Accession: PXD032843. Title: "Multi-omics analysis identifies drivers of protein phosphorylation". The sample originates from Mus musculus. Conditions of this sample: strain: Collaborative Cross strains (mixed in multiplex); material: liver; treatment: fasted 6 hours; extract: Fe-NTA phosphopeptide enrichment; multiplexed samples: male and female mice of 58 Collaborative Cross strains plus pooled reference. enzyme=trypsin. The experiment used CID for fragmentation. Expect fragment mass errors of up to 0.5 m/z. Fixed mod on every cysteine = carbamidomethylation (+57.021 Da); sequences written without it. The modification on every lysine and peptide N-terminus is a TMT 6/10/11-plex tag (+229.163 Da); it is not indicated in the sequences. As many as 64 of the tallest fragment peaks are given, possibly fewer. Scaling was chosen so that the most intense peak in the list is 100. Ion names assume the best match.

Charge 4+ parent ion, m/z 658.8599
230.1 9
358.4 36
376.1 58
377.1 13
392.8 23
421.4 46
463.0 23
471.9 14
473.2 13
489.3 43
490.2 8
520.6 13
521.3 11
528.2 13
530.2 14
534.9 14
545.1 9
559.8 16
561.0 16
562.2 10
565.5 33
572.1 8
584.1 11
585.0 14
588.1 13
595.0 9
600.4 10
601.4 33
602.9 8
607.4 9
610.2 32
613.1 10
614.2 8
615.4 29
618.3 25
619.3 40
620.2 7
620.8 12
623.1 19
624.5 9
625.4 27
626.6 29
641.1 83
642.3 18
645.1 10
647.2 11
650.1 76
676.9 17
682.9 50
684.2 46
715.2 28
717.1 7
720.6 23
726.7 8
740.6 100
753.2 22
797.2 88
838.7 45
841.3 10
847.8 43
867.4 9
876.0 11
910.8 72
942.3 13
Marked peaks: 376.1 y1, 489.3 y2, 618.3 y3, 715.2 y4, 534.9 b7^2, 740.6 b11^2, 797.2 b12^2, 847.8 b13^2, 876.0 b14^2, 600.4 y3-H2O, 841.3 y6-H3PO4, 421.4 y6-H3PO4^2, 942.3 y7-H3PO4, 910.8 b15-H3PO4^2, 358.4 y4^2 or y1-H2O, 377.1 y1 M+1, 490.2 y2 M+1
Best hit: TPFQVEHVAQLLTGS(+79.97)PELK
Probability: 0.98
Modifications: phosphorylation on S15
Matched intensity: 39%
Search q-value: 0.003
Neutral mass: 2631.410 Da